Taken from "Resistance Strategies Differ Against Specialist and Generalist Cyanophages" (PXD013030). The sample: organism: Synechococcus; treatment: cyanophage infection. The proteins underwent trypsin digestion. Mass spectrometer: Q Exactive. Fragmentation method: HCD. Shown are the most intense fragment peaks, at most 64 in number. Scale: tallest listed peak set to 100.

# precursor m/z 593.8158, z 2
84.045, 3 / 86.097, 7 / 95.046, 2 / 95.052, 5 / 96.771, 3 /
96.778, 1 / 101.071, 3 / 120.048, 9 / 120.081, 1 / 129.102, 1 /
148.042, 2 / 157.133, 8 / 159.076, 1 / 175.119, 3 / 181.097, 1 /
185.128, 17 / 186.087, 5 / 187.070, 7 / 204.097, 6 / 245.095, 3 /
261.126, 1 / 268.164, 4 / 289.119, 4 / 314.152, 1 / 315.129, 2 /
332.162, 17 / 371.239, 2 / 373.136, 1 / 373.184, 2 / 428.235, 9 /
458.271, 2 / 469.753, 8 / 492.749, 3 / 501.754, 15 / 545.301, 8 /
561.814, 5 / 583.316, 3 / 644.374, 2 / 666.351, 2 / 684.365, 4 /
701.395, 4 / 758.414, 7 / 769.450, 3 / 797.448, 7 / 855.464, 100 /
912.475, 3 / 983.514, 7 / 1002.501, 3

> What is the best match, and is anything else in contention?
ALM[Oxidation]PGGVSSPVR (prob. 0.99)

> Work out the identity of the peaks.
m/z 86.097: imm. L/I
m/z 157.133: a2
m/z 175.119: y1
m/z 185.128: b2
m/z 245.095: internal-M[Oxidation]P
m/z 261.126: internal-LM[Oxidation]
m/z 268.164: b3-CH4SO
m/z 314.152: b3-H2O
m/z 332.162: b3
m/z 371.239: y3
m/z 428.235: y9 2+
m/z 458.271: y4
m/z 469.753: y10-CH4SO 2+
m/z 492.749: y10-H2O 2+
m/z 501.754: y10 2+
m/z 545.301: y5
m/z 561.814: p-CH4SO 2+
m/z 644.374: y6
m/z 684.365: y7-NH3
m/z 701.395: y7
m/z 758.414: y8
m/z 855.464: y9
m/z 1002.501: y10

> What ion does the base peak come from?
That peak, m/z 855.464, is y9: the last 9 residues (PGGVSSPVR), charge 1+.

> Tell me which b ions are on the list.
b2 and b3.

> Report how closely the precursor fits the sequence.
The theoretical m/z is 593.8161, which gives an error of -0.5 ppm.

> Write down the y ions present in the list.
y1, y3, y4, y5, y6, y7, y8, y9 and y10.